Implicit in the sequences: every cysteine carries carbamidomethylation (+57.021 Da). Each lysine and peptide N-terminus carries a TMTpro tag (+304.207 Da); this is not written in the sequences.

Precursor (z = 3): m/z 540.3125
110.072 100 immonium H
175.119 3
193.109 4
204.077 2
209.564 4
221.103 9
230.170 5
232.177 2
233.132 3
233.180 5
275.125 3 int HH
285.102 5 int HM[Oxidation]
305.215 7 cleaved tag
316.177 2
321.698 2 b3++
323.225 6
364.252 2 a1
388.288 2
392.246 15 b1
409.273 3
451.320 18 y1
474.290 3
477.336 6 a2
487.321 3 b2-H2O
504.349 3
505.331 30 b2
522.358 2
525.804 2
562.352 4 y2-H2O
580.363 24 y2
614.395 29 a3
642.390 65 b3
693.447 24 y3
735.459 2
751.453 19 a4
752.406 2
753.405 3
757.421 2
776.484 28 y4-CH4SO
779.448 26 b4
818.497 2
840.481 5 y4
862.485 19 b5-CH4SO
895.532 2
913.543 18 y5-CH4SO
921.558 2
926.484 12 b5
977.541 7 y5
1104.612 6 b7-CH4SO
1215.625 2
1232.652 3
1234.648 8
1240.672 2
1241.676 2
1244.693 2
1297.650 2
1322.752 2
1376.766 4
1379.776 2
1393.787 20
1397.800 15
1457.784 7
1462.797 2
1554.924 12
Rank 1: SLHHM[Oxidation]IEK
Conf.: secure, 99%
Alternative assignments: none in contention
Modifications: oxidation on M5; Precursor mass error: -0.1 ppm; Protein: Annexin (ANXA6, A0A9F2NVL4); Taxon: Python bivittatus

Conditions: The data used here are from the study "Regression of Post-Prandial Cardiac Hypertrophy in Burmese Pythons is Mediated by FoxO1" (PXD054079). Sample species: Python bivittatus. The sample: material: heart ventricle tissue; mixed: pooled feeding timepoints (TMT multiplex). Enzyme: trypsin. The instrument in this experiment was Q Exactive HF-X. The peak lists were processed by MaxQuant, which moves fragments of known charge to their 1+ m/z.